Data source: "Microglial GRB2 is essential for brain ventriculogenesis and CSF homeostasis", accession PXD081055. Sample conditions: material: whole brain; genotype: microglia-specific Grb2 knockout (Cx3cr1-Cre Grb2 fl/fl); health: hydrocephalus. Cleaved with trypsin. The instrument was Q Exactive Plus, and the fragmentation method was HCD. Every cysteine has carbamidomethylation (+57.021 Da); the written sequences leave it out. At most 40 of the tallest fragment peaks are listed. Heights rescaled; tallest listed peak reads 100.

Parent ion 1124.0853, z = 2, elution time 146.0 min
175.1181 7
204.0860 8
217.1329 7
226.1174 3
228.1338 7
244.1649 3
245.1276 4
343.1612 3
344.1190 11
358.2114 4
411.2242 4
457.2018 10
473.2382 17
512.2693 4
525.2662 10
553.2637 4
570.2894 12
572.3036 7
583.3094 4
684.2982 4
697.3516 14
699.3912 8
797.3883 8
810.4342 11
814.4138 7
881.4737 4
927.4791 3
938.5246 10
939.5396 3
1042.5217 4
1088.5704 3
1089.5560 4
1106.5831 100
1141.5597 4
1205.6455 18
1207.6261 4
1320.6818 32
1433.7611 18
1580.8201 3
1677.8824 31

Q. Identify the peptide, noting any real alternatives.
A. ILDGGNPFLDVPQALNATTYK
Probability: 99%
Lower-ranked matches: nothing close

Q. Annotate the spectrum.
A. 411.22: y3 | 512.27: y4 | 583.31: y5 | 697.35: y6 | 810.43: y7 | 881.47: y8 | 1106.58: y10 | 1205.65: y11 | 1320.68: y12 | 1433.76: y13 | 1580.82: y14 | 1677.88: y15 | 570.29: b6 | 814.41: b8 | 1042.52: b10 | 1088.57: y10-H2O | 1089.56: y10-NH3 | 553.26: b6-NH3 | 797.39: b8-NH3 | 217.13: internal PF-CO | 226.12: internal PQ | 228.13: internal LN | 245.13: internal PF | 343.16: internal LDGG | 344.12: internal DGGN | 358.21: internal PFL | 473.24: internal PFLD | 572.30: internal PFLDV

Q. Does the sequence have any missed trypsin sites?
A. No missed sites.

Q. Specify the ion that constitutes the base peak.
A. Assignment for m/z 1106.5831: y10, i.e. the last 10 residues (PQALNATTYK), charge 1+.

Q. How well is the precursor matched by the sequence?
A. Calculation gives m/z 1124.0864, hence an error of -1.0 ppm.